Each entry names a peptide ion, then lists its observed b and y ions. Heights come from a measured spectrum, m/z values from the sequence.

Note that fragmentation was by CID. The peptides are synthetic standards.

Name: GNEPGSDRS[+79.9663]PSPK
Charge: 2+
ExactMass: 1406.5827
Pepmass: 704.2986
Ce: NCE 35
mz: [244.166, 301.114, 331.198, 398.167, 428.250, 433.692, 490.677, 505.719, 542.221, 554.245, 595.249, 618.766, 631.246, 657.247, 751.350, 813.349, 953.409, 980.347, 1010.430, 1077.400, 1107.483, 1164.432]
ab: [47, 5, 4, 1, 77, 2, 2, 100, 8, 100, 8, 6, 2, 33, 41, 11, 7, 36, 8, 1, 12, 15]
ion: ["y2+", "b3+", "y3+", "b4+", "y4+", "y7++", "b9++", "y9++", "b6+", "y10++", "y5+", "y11++", "b12++", "b7+", "y6+", "b8+", "y8+", "b9+", "y9+", "b10+", "y10+", "b11+"]

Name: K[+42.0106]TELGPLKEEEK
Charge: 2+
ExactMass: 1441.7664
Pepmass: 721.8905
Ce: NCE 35
mz: [272.160, 276.155, 388.213, 401.203, 405.198, 465.251, 514.287, 521.793, 534.241, 571.309, 584.316, 586.314, 636.838, 648.838, 662.336, 775.420, 781.445, 872.472, 909.540, 929.494, 1038.583, 1042.578, 1167.626, 1171.620, 1272.668, 1296.668]
ab: [17, 12, 1, 26, 6, 2, 10, 3, 15, 5, 2, 14, 9, 5, 15, 2, 6, 47, 6, 100, 15, 52, 50, 33, 9, 26]
ion: ["b2+", "y2+", "y6++", "b3+", "y3+", "y8++", "b4+", "y9++", "y4+", "b5+", "b10++", "y10++", "y11++", "b11++", "y5+", "y6+", "b7+", "y7+", "b8+", "y8+", "b9+", "y9+", "b10+", "y10+", "y11+", "b11+"]

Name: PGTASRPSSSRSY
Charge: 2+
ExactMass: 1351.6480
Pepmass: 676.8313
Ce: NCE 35
mz: [256.129, 269.113, 327.166, 343.659, 392.185, 414.198, 425.214, 464.728, 470.236, 512.246, 513.752, 542.778, 549.270, 570.299, 586.294, 599.278, 628.305, 667.352, 686.310, 754.384, 783.363, 841.416, 928.448, 939.464, 1026.496]
ab: [8, 5, 5, 2, 4, 2, 3, 1, 1, 9, 7, 73, 6, 49, 55, 8, 44, 71, 3, 2, 100, 3, 4, 2, 1]
ion: ["b3+", "y2+", "b4+", "y6++", "y7++", "b5+", "y3+", "b10++", "y8++", "y4+", "y9++", "b11++", "y10++", "b6+", "b12++", "y5+", "y12++", "b7+", "y6+", "b8+", "y7+", "b9+", "b10+", "y8+", "y9+"]

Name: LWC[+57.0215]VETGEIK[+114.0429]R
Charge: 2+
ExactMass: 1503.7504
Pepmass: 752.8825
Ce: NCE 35
mz: [300.171, 417.257, 460.201, 473.751, 530.341, 559.270, 603.301, 659.383, 665.827, 688.312, 696.340, 716.405, 789.360, 817.453, 846.381, 946.495, 975.424, 1045.564, 1088.508, 1205.594, 1330.646]
ab: [27, 25, 42, 2, 27, 12, 72, 22, 22, 22, 36, 77, 12, 76, 5, 100, 8, 60, 8, 56, 13]
ion: ["b2+", "y2+", "b3+", "y7++", "y3+", "b4+", "y9++", "y4+", "b10++", "b5+", "y10++", "y5+", "b6+", "y6+", "b7+", "y7+", "b8+", "y8+", "b9+", "y9+", "b10+"]

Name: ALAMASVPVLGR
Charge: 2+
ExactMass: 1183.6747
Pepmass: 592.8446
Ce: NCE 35
mz: [185.128, 232.140, 256.166, 345.224, 387.206, 458.243, 465.265, 500.784, 541.346, 545.275, 640.414, 644.344, 727.446, 798.483, 929.524, 953.549, 1000.561]
ab: [2, 3, 8, 4, 6, 19, 3, 10, 100, 9, 17, 29, 41, 28, 9, 2, 8]
ion: ["b2+", "y2+", "b3+", "y3+", "b4+", "b5+", "y9++", "y10++", "y5+", "b6+", "y6+", "b7+", "y7+", "y8+", "y9+", "b10+", "y10+"]

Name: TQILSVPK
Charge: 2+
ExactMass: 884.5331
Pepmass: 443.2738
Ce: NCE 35
mz: [230.114, 244.166, 272.179, 328.721, 343.234, 392.750, 430.266, 456.282, 543.350, 642.382, 656.434, 739.435]
ab: [55, 12, 2, 27, 24, 6, 16, 4, 37, 3, 100, 1]
ion: ["b2+", "y2+", "y5++", "y6++", "y3+", "y7++", "y4+", "b4+", "y5+", "b6+", "y6+", "b7+"]

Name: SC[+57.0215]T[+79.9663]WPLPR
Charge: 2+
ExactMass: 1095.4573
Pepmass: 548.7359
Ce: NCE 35
mz: [175.119, 241.658, 248.070, 272.172, 334.698, 385.256, 425.205, 429.084, 482.309, 505.220, 615.163, 668.388, 712.216, 825.300, 849.402, 922.353]
ab: [7, 3, 18, 27, 12, 9, 3, 11, 100, 12, 9, 27, 7, 8, 13, 3]
ion: ["y1+", "y4++", "b2+", "y2+", "y5++", "y3+", "y6++", "b3+", "y4+", "y7++", "b4+", "y5+", "b5+", "b6+", "y6+", "b7+"]

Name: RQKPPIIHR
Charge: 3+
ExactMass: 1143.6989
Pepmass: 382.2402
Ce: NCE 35
mz: [156.593, 175.119, 207.135, 213.135, 255.661, 269.677, 285.167, 304.187, 312.178, 318.203, 360.729, 366.729, 413.262, 417.271, 425.262, 430.777, 485.801, 494.806, 510.315, 538.346, 635.399, 720.452, 732.452]
ab: [2, 36, 3, 3, 46, 4, 7, 54, 31, 15, 100, 100, 64, 6, 69, 4, 56, 12, 8, 17, 33, 2, 6]
ion: ["y2++", "y1+", "b3++", "y3++", "b4++", "y4++", "b2+", "b5++", "y2+", "y5++", "b6++", "y6++", "b3+", "b7++", "y3+", "y7++", "b8++", "y8++", "b4+", "y4+", "y5+", "b6+", "y6+"]